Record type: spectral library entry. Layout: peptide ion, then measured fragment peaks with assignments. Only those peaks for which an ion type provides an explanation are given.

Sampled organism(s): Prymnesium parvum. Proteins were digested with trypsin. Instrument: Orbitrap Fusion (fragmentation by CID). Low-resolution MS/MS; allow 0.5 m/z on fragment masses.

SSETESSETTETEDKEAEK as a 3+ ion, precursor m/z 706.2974
(286.2,14) = b3-H2O
(304.0,4) = b3
(405.2,6) = b4
(516.2,16) = b5-H2O
(534.2,9) = b5
(603.2,4) = b6-H2O
(640.8,4) = y11^2
(642.3,30) = y17-H2O^3
(700.2,10) = b13^2
(748.8,25) = y13^2
(792.3,64) = y14^2
(856.9,49) = y15^2
(907.4,100) = y16^2
(962.9,20) = y17-H2O^2
(971.9,88) = y17^2
(1015.4,4) = y18^2
Conf.: firm, 99%

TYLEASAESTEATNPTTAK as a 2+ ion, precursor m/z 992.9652
(319.3,10) = y3
(517.3,100) = y5
(518.3,13) = y5 M+1
(578.3,8) = b5
(631.3,59) = y6
(632.3,16) = y6 M+1
(647.3,14) = b6-H2O
(718.4,13) = b7-H2O
(732.4,41) = y7
(733.4,7) = y7 M+1
(736.5,9) = b7
(803.5,58) = y8
(847.4,20) = b8-H2O
(860.9,7) = y17^2
(865.6,31) = b8
(866.4,11) = b8 M+1
(932.5,25) = y9
(933.4,12) = y9 M+1
(952.4,18) = b9
(953.3,10) = b9 M+1
(1033.5,23) = y10
(1120.6,42) = y11
(1121.4,12) = y11 M+1
(1164.6,15) = b11-H2O
(1182.5,32) = b11
(1235.6,10) = b12-H2O
(1249.7,44) = y12
(1250.6,22) = y12 M+1
(1253.5,15) = b12
(1254.5,8) = b12 M+1
(1320.7,31) = y13
(1336.5,31) = b13-H2O
(1354.6,31) = b13
(1355.7,20) = b13 M+1
(1407.7,24) = y14
(1408.7,20) = y14 M+1
(1450.7,35) = b14-H2O
(1451.6,23) = b14-H2O M+1
(1468.6,33) = b14
(1478.8,12) = y15
(1479.7,12) = y15 M+1
(1767.9,10) = b17
(1821.7,7) = b18-NH3
Conf.: firm, 99%